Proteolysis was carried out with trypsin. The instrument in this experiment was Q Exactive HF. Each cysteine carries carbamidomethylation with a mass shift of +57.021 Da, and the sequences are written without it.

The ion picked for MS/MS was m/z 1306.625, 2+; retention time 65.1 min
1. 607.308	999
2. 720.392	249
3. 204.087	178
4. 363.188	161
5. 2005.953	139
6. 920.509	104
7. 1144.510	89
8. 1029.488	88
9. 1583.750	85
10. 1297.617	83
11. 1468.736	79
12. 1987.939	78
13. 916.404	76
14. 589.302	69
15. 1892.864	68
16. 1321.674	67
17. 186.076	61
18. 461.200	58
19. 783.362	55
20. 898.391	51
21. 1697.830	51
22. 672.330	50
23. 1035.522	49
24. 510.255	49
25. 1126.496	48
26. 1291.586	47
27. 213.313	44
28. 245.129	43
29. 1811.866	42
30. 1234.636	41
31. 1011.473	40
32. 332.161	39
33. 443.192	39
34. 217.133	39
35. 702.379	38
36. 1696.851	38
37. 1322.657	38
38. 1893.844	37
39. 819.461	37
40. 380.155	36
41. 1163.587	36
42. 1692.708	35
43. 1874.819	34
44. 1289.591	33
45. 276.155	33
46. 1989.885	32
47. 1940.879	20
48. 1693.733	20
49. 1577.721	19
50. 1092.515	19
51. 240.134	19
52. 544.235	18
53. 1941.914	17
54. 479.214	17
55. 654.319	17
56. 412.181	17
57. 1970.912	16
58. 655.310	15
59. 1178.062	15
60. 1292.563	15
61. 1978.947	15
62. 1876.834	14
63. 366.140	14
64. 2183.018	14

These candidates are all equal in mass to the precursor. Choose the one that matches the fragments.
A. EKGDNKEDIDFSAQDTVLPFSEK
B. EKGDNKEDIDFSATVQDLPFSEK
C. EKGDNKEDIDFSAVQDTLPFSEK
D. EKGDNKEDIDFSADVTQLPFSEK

EKGDNKEDIDFSAQDTVLPFSEK, candidate A. Number of matched b and y ions: 28 for A, 23 for B, 23 for C and 23 for D.

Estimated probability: 99%
Fragment assignments: int. PF-CO at 217.133, b2-H2O at 240.134, int. PF at 245.129, y2 at 276.155, int. PFS at 332.161, y3 at 363.188, b4-H2O at 412.181, int. PFSE at 461.200, y4 at 510.255, b5 at 544.235, y5-H2O at 589.302, y5 at 607.308, b6-H2O at 654.319, b6-NH3 at 655.310, b6 at 672.330, y6-H2O at 702.379, y6 at 720.392, b7-H2O at 783.362, y7 at 819.461, b8-H2O at 898.391, b8 at 916.404, y8 at 920.509, b9-H2O at 1011.473, b9 at 1029.488, y9 at 1035.522, b10-H2O at 1126.496, b10 at 1144.510, y10 at 1163.587, y21^2 at 1178.062, y11 at 1234.636, b11 at 1291.586, prec-H2O^2 at 1297.617, y12 at 1321.674, y13 at 1468.736, b14 at 1577.721, y14 at 1583.750, b15 at 1692.708, y15 at 1696.851, y16 at 1811.866, b17-H2O at 1874.819, b17 at 1892.864, y17 at 1940.879, b18-H2O at 1987.939, b18 at 2005.953, y19 at 2183.018